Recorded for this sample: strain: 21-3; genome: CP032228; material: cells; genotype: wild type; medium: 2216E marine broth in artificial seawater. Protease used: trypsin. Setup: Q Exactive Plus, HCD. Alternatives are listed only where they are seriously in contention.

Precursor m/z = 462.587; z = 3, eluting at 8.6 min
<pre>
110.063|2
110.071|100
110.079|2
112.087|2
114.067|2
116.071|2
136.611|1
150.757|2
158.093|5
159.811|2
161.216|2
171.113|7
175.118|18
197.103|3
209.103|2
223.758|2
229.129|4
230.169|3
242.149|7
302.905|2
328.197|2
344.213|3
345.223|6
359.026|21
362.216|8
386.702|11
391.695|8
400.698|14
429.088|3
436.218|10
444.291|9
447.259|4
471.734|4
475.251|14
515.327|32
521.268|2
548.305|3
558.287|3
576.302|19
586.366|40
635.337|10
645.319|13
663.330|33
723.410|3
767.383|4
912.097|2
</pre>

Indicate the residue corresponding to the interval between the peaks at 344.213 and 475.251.
The difference is 131.038, which corresponds to methionine (M), residue mass 131.040.

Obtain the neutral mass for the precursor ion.
The m/z less the proton mass (1.00728), all multiplied by 3, is 1384.739 Da.

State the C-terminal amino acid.
That is arginine (R).

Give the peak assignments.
{"y_1": 175.118, "y_3": 345.223, "y_4": 444.291, "y_5": 515.327, "y_6": 586.366, "y_7^2": 362.216, "b_2": 344.213, "b_3": 475.251, "b_4": 576.302, "b_5": 663.330, "b_6^2": 400.698, "b_7^2": 436.218, "b_8^2": 471.734, "b_9^2": 521.268, "y_1-NH3": 158.093, "y_2-NH3": 229.129, "y_3-NH3": 328.197, "b_4-H2O": 558.287, "b_5-H2O": 645.319, "b_6-H2O^2": 391.695, "a_3": 447.259, "a_4": 548.305, "a_5": 635.337, "internal-AV": 171.113, "internal-HA": 209.103, "internal-AAV": 242.149, "H immonium": 110.071, "R-NH3 immonium": 112.087, "cleaved tag": 230.169}

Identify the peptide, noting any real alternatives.
[TMT6plex]-GGMTSHAAVVAR
ID confidence: almost certain